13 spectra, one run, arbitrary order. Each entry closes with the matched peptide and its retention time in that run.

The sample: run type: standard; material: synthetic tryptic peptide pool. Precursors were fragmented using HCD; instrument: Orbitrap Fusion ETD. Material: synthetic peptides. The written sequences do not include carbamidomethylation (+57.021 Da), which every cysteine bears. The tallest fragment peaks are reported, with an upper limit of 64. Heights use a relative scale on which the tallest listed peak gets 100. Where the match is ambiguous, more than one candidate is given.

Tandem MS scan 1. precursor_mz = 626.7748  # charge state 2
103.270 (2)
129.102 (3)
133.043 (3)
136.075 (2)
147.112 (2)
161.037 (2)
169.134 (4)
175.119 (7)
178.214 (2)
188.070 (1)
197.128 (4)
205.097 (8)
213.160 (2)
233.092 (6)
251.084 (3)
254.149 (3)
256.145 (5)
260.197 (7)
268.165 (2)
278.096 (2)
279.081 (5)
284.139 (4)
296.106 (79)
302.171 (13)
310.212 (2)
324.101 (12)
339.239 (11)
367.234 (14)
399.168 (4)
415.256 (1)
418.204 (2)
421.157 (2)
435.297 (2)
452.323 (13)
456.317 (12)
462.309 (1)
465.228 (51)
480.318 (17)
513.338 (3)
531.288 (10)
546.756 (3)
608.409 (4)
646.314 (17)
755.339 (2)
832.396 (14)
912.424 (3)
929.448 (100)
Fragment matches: 175.119 = y1 +R | 418.204 = y3 +QD | 531.288 = y4 +L | 646.314 = y5 +D | 832.396 = y6 +W | 929.448 = y7 +P | 465.228 = y7 2+ | 546.756 = y8 2+ +Y | 324.101 = b2 +CY | 421.157 = b3 +P | 912.424 = y7-NH3 | 133.043 = a1 | 296.106 = a2 | 256.145 = int. PW-CO | 284.139 = int. PW | 399.168 = int. PWD | 755.339 = int. PWDLQD | 136.075 = Y immonium
Assignment: CYPWDLQDR (confident, 99%)
RT (min): 37.4

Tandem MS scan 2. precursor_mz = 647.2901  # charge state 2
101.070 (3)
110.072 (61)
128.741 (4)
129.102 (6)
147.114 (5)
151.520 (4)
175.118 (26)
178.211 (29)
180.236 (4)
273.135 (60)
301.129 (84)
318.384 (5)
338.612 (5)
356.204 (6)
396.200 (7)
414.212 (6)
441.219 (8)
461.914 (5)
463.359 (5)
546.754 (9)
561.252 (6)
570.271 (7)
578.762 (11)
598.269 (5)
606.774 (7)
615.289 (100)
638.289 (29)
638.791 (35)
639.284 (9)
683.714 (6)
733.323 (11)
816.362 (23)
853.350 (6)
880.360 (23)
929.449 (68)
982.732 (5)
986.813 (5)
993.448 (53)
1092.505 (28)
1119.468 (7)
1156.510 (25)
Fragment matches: 175.118 = y1 +R | 441.219 = y3 +HE | 570.271 = y4 +E | 733.323 = y5 +Y | 880.360 = y6 +M(+15.99) | 993.448 = y7 +L | 1156.510 = y8 +Y | 578.762 = y8 2+ | 301.129 = b2 +HY | 414.212 = b3 +L | 561.252 = b4 +M(+15.99) | 853.350 = b6 +YE | 1119.468 = b8 +HE | 816.362 = y6-CH4SO | 929.449 = y7-CH4SO | 1092.505 = y8-CH4SO | 546.754 = y8-CH4SO 2+ | 396.200 = b3-H2O | 273.135 = a2 | 615.289 = p-CH4SO 2+ | 638.289 = p-H2O 2+ | 110.072 = H immonium | 638.791 = p-H2O 2+ isotope | 639.284 = p-H2O 2+ 2nd isotope
Assignment: HYLM(+15.99)YEHER (confident, 99%)
RT (min): 16.2

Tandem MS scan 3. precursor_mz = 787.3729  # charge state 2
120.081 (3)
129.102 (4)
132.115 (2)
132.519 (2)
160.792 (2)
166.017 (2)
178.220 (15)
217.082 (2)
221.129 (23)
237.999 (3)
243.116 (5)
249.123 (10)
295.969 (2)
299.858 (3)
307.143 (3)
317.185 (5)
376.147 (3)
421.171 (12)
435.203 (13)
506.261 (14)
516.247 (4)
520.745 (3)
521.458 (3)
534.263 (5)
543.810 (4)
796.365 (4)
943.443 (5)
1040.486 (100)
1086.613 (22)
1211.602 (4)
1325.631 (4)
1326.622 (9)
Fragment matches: 307.143 = y2 +CK | 435.203 = y4 +GA | 796.365 = y7 +DFV | 943.443 = y8 +F | 520.745 = y9 2+ +P | 1325.631 = y12 +DGL | 249.123 = b2 +TF | 421.171 = b4 +DG | 534.263 = b5 +L | 1040.486 = b9 | 129.102 = y1-H2O | 516.247 = b5-H2O | 221.129 = a2 | 506.261 = a5 | 120.081 = F immonium
Assignment: TFDGLPFDFVGACK (confident, 99%)
RT (min): 51.9

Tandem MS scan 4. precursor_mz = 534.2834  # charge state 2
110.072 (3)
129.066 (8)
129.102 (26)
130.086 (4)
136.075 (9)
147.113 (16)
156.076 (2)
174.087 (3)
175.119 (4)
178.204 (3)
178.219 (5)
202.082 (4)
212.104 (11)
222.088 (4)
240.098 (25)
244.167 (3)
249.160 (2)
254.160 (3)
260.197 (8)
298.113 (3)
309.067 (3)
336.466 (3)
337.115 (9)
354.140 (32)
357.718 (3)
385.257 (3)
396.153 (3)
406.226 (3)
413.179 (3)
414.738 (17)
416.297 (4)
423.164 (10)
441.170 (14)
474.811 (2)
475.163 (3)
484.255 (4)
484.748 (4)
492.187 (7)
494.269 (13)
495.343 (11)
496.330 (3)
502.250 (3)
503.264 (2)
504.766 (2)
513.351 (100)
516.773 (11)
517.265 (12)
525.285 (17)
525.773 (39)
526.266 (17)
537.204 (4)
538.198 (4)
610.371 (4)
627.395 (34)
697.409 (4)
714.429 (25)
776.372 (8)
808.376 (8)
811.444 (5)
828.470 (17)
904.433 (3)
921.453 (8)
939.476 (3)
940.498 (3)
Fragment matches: 147.113 = y1 +K | 260.197 = y2 +L | 416.297 = y3 +R | 513.351 = y4 +P | 627.395 = y5 +N | 714.429 = y6 +S | 357.718 = y6 2+ | 828.470 = y7 +N | 414.738 = y7 2+ | 240.098 = b2 +(-17.03)-QQ | 354.140 = b3 +N | 441.170 = b4 +S | 808.376 = b7 +NPR | 921.453 = b8 +L | 129.102 = y1-H2O | 130.086 = y1-NH3 | 495.343 = y4-H2O | 496.330 = y4-NH3 | 610.371 = y5-NH3 | 811.444 = y7-NH3 | 406.226 = y7-NH3 2+ | 222.088 = b2-H2O | 337.115 = b3-NH3 | 423.164 = b4-H2O | 537.204 = b5-H2O | 904.433 = b8-NH3 | 212.104 = a2 | 413.179 = a4 | 525.285 = p-H2O 2+ | 525.773 = p-NH3 2+ | 174.087 = int. NS-CO | 202.082 = int. NS | 254.160 = int. PR | 526.266 = p-NH3 2+ isotope
Assignment: (-17.03)-QQNSNPRLK (confident, 99%)
RT (min): 13.6

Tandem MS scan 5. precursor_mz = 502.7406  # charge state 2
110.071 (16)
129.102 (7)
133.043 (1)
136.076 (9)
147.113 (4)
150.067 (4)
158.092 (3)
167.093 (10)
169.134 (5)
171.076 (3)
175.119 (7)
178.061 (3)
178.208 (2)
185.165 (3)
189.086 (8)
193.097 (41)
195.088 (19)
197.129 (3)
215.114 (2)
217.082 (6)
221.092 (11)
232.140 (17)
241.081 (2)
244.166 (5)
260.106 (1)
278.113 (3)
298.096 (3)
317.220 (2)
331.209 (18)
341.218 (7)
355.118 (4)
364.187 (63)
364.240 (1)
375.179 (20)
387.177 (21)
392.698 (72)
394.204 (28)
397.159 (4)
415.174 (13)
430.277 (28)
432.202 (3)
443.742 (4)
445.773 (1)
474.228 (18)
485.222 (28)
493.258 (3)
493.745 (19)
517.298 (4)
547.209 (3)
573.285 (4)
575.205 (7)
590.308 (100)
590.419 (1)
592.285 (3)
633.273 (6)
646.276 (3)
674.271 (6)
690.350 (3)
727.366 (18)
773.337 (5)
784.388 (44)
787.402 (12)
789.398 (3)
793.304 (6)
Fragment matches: 175.119 = y1 +R | 232.140 = y2 +G | 331.209 = y3 +V | 430.277 = y4 +V | 590.308 = y5 +C | 727.366 = y6 +H | 364.187 = y6 2+ | 784.388 = y7 +G | 392.698 = y7 2+ | 474.228 = y8 2+ +Y | 221.092 = b2 +GY | 278.113 = b3 +G | 415.174 = b4 +H | 575.205 = b5 +C | 674.271 = b6 +V | 773.337 = b7 +V | 387.177 = b7 2+ | 158.092 = y1-NH3 | 215.114 = y2-NH3 | 573.285 = y5-NH3 | 260.106 = b3-H2O | 397.159 = b4-H2O | 193.097 = a2 | 547.209 = a5 | 646.276 = a6 | 167.093 = int. GH-CO | 195.088 = int. GH | 298.096 = int. HC | 355.118 = int. GHC | 110.071 = H immonium | 133.043 = C(cam) immonium | 136.076 = Y immonium
Assignment: GYGHCVVGR (confident, 99%)
RT (min): 14.7

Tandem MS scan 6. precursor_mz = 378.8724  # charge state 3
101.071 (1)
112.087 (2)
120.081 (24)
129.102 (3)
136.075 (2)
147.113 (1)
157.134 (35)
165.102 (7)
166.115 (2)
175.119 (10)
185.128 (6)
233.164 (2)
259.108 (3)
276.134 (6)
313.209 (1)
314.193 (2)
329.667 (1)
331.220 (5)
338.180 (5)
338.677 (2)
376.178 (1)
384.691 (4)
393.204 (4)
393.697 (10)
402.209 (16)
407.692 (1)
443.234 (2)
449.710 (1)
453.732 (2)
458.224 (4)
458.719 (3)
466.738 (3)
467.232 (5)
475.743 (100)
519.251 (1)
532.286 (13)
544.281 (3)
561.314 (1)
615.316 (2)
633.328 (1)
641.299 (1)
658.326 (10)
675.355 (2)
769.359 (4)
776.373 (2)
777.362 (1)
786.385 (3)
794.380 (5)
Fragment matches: 175.119 = y1 +R | 331.220 = y2 +R | 166.115 = y2 2+ | 561.314 = y4 +TE | 338.180 = y5 2+ +N | 402.209 = y6 2+ +Q | 475.743 = y7 2+ +F | 532.286 = y8 2+ +L | 185.128 = b2 +AL | 313.209 = y2-H2O | 544.281 = y4-NH3 | 329.667 = y5-NH3 2+ | 393.204 = y6-H2O 2+ | 393.697 = y6-NH3 2+ | 466.738 = y7-H2O 2+ | 467.232 = y7-NH3 2+ | 443.234 = b4-NH3 | 786.385 = b7-H2O | 157.134 = a2 | 276.134 = int. FQ | 101.071 = Q immonium | 112.087 = R-NH3 immonium | 120.081 = F immonium | 338.677 = y5 2+ isotope
Assignment: ALFQNTERR (confident, 99%)
RT (min): 19.5

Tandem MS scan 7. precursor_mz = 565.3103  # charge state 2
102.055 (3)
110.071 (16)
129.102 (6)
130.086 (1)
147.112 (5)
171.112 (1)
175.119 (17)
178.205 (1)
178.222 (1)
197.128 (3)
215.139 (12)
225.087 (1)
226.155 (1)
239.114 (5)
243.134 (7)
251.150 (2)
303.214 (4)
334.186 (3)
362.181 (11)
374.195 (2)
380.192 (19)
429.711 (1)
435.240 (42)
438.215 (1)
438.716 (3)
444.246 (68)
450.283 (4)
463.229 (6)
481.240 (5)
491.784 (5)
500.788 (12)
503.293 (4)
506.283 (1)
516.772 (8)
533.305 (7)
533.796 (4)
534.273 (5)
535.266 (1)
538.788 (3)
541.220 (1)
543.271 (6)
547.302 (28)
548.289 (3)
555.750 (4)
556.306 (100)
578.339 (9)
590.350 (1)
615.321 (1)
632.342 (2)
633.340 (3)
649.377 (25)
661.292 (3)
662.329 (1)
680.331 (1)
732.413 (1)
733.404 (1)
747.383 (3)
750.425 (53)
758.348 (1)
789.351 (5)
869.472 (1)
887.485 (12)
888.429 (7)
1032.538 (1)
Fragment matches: 175.119 = y1 +R | 303.214 = y2 +K | 450.283 = y3 +F | 578.339 = y4 +Q | 649.377 = y5 +A | 750.425 = y6 +T | 887.485 = y7 +H | 444.246 = y7 2+ | 500.788 = y8 2+ +L | 243.134 = b2 +EL | 380.192 = b3 +H | 481.240 = b4 +T | 680.331 = b6 +AQ | 732.413 = y6-H2O | 733.404 = y6-NH3 | 869.472 = y7-H2O | 435.240 = y7-H2O 2+ | 491.784 = y8-H2O 2+ | 362.181 = b3-H2O | 463.229 = b4-H2O | 662.329 = b6-H2O | 102.055 = a1 | 215.139 = a2 | 556.306 = p-H2O 2+ | 239.114 = int. HT | 251.150 = int. LH | 438.215 = int. HTAQ | 110.071 = H immonium
Assignment: ELHTAQFKR (confident, 99%)
RT (min): 14.8

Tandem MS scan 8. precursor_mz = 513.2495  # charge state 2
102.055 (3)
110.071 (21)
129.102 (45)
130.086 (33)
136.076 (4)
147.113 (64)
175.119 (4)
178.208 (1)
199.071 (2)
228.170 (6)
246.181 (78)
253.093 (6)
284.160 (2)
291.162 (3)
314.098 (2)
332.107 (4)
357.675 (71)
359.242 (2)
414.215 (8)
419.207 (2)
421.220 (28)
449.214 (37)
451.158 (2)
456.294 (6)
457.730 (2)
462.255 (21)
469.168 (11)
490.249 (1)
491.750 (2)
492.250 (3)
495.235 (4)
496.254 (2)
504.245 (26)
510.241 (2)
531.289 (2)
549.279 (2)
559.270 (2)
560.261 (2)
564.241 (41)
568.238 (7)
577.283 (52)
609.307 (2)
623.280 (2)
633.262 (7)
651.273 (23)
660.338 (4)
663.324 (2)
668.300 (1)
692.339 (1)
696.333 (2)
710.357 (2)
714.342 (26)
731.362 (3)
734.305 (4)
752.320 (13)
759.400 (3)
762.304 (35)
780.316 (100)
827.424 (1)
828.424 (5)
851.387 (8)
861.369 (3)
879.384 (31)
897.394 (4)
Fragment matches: 147.113 = y1 +K | 246.181 = y2 +V | 462.255 = y4 +SE | 577.283 = y5 +D | 714.342 = y6 +H | 357.675 = y6 2+ | 827.424 = y7 +I | 414.215 = y7 2+ | 457.730 = y8 2+ +S | 199.071 = b2 +(-17.03)-QS | 449.214 = b4 +IH | 564.241 = b5 +D | 651.273 = b6 +S | 780.316 = b7 +E | 879.384 = b8 +V | 129.102 = y1-H2O | 130.086 = y1-NH3 | 228.170 = y2-H2O | 559.270 = y5-H2O | 560.261 = y5-NH3 | 696.333 = y6-H2O | 633.262 = b6-H2O | 762.304 = b7-H2O | 861.369 = b8-H2O | 284.160 = a3 | 421.220 = a4 | 623.280 = a6 | 752.320 = a7 | 851.387 = a8 | 504.245 = p-H2O 2+ | 253.093 = int. HD | 314.098 = int. DSE-H2O | 332.107 = int. DSE | 469.168 = int. HDSE | 102.055 = E immonium | 110.071 = H immonium
Assignment: (-17.03)-QSIHDSEVK (confident, 99%)
RT (min): 17.1

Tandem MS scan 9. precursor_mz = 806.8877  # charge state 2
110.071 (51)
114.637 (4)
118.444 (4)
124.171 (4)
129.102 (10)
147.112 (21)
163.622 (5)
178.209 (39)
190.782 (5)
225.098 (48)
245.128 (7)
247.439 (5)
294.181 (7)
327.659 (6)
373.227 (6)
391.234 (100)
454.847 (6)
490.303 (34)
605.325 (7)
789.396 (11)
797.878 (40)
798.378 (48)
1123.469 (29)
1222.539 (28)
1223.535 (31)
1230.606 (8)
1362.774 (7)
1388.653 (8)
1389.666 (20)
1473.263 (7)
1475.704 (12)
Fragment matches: 147.112 = y1 +K | 294.181 = y2 +F | 391.234 = y3 +P | 490.303 = y4 +V | 605.325 = y5 +D | 1230.606 = y10 | 1388.653 = y12 +GT | 1475.704 = y13 +S | 225.098 = b2 +HS | 1123.469 = b10 | 1222.539 = b11 +V | 129.102 = y1-H2O | 373.227 = y3-H2O | 797.878 = p-H2O 2+ | 798.378 = p-NH3 2+ | 245.128 = int. PF | 110.071 = H immonium | 1223.535 = b11 isotope
Assignment: HSGTFSYLDDVPFK (confident, 99%)
RT (min): 42.3

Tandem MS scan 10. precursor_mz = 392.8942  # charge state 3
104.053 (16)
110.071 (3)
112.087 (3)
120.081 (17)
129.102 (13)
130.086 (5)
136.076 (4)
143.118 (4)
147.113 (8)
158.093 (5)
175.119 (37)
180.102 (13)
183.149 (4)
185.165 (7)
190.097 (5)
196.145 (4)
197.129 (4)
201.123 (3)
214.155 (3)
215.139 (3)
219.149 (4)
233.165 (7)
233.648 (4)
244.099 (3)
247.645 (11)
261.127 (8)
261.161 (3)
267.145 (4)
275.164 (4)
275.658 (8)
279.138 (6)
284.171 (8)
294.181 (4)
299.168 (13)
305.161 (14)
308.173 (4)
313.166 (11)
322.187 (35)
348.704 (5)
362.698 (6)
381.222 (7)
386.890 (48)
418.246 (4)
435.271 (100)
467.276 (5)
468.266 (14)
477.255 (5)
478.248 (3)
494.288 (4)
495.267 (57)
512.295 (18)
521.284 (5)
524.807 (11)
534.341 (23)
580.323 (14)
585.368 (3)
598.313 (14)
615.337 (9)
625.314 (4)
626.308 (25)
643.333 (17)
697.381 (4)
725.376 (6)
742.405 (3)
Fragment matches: 175.119 = y1 +R | 322.187 = y2 +F | 435.271 = y3 +I | 534.341 = y4 +V | 468.266 = y7 2+ +RNM | 524.807 = y8 2+ +I | 512.295 = b4 | 643.333 = b5 +M | 742.405 = b6 +V | 158.093 = y1-NH3 | 305.161 = y2-NH3 | 418.246 = y3-NH3 | 381.222 = b3-NH3 | 494.288 = b4-H2O | 495.267 = b4-NH3 | 247.645 = b4-H2O 2+ | 626.308 = b5-NH3 | 313.166 = b5-H2O 2+ | 725.376 = b6-NH3 | 362.698 = b6-H2O 2+ | 214.155 = a2 | 615.337 = a5 | 386.890 = p-H2O 3+ | 233.165 = int. IF-CO | 261.161 = int. IF | 104.053 = M immonium | 112.087 = R-NH3 immonium | 120.081 = F immonium
Assignment: QIRNMVIFR (confident, 99%)
RT (min): 33.1

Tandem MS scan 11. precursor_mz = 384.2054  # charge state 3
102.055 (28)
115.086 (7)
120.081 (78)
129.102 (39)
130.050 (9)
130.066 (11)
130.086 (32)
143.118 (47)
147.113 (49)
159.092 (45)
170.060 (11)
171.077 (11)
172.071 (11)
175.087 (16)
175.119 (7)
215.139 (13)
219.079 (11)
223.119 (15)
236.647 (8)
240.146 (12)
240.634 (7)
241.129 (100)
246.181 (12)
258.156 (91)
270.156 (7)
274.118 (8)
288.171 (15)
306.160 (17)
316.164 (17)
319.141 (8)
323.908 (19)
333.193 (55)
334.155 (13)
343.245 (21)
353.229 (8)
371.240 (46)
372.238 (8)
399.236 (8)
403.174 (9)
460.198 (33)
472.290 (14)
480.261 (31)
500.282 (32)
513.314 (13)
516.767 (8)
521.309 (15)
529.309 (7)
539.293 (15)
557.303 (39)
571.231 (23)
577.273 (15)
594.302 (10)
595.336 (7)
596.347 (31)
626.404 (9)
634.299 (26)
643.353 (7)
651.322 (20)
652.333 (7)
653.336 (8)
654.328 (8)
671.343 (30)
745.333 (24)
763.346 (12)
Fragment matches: 147.113 = y1 +K | 333.193 = y2 +W | 480.261 = y3 +F | 240.634 = y3 2+ | 594.302 = y4 +N | 651.322 = y5 +G | 258.156 = b2 +TR | 371.240 = b3 +L | 500.282 = b4 +E | 557.303 = b5 +G | 671.343 = b6 +N | 129.102 = y1-H2O | 130.086 = y1-NH3 | 316.164 = y2-NH3 | 577.273 = y4-NH3 | 634.299 = y5-NH3 | 763.346 = y6-NH3 | 516.767 = y8-NH3 2+ | 240.146 = b2-H2O | 241.129 = b2-NH3 | 353.229 = b3-H2O | 539.293 = b5-H2O | 653.336 = b6-H2O | 343.245 = a3 | 472.290 = a4 | 529.309 = a5 | 643.353 = a6 | 172.071 = int. GN | 306.160 = int. FW-CO | 319.141 = int. GNF | 334.155 = int. FW | 399.236 = int. RLE | 102.055 = E immonium | 120.081 = F immonium | 159.092 = W immonium | 372.238 = b3 isotope | 652.333 = y5 isotope
Assignment: TRLEGNFWK (confident, 99%)
RT (min): 29.7

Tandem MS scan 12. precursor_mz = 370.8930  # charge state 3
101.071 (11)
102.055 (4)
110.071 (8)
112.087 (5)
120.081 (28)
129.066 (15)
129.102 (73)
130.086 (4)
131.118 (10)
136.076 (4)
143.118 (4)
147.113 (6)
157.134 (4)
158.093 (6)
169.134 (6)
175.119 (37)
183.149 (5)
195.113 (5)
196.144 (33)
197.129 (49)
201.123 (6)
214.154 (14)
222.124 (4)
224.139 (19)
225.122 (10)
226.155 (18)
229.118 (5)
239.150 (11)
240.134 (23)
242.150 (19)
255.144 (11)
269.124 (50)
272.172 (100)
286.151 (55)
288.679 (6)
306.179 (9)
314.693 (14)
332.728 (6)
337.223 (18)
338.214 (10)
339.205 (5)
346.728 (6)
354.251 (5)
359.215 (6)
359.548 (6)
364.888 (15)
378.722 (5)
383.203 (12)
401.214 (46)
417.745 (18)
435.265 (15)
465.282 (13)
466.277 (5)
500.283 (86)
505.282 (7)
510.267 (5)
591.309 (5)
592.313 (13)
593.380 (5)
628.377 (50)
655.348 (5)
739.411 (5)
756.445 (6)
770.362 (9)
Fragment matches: 175.119 = y1 +R | 272.172 = y2 +P | 401.214 = y3 +E | 500.283 = y4 +V | 628.377 = y5 +K | 314.693 = y5 2+ | 378.722 = y6 2+ +Q | 435.265 = y7 2+ +L | 242.150 = b2 +QI | 158.093 = y1-NH3 | 255.144 = y2-NH3 | 383.203 = y3-H2O | 306.179 = y5-NH3 2+ | 739.411 = y6-NH3 | 224.139 = b2-H2O | 225.122 = b2-NH3 | 337.223 = b3-H2O | 465.282 = b4-H2O | 593.380 = b5-H2O | 346.728 = b6-H2O 2+ | 101.071 = a1 | 214.154 = a2 | 364.888 = p-H2O 3+ | 201.123 = int. VE-CO | 229.118 = int. VE | 102.055 = E immonium | 112.087 = R-NH3 immonium
Assignment: QILQKVEPR (confident, 99%)
RT (min): 21.4

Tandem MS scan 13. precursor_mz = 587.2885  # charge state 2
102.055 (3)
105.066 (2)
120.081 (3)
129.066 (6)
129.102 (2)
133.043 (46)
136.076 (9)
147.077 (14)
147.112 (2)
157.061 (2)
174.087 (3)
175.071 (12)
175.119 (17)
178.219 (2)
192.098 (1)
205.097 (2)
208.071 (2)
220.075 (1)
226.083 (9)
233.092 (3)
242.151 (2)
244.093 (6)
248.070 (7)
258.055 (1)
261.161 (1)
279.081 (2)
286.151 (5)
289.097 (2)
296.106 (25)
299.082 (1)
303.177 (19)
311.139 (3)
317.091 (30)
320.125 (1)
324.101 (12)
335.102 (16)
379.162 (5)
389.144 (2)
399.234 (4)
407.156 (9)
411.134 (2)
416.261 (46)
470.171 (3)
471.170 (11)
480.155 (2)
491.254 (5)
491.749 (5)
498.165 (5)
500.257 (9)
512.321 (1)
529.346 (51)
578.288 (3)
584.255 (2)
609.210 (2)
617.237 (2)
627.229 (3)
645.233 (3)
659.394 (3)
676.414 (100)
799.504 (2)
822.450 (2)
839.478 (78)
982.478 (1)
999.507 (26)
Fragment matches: 175.119 = y1 +R | 303.177 = y2 +Q | 416.261 = y3 +L | 529.346 = y4 +I | 676.414 = y5 +F | 839.478 = y6 +Y | 999.507 = y7 +C | 500.257 = y7 2+ | 175.071 = b2 +SS | 335.102 = b3 +C | 498.165 = b4 +Y | 645.233 = b5 +F | 286.151 = y2-NH3 | 399.234 = y3-NH3 | 512.321 = y4-NH3 | 659.394 = y5-NH3 | 822.450 = y6-NH3 | 982.478 = y7-NH3 | 491.749 = y7-NH3 2+ | 157.061 = b2-H2O | 317.091 = b3-H2O | 480.155 = b4-H2O | 627.229 = b5-H2O | 147.077 = a2 | 470.171 = a4 | 617.237 = a5 | 578.288 = p-H2O 2+ | 220.075 = int. SC-CO | 242.151 = int. LQ | 248.070 = int. SC | 261.161 = int. FI | 296.106 = int. CY-CO | 311.139 = int. YF | 324.101 = int. CY | 411.134 = int. SCY | 471.170 = int. CYF | 584.255 = int. CYFI | 120.081 = F immonium | 133.043 = C(cam) immonium | 136.076 = Y immonium
Assignment: SSCYFILQR (confident, 99%)
RT (min): 36.9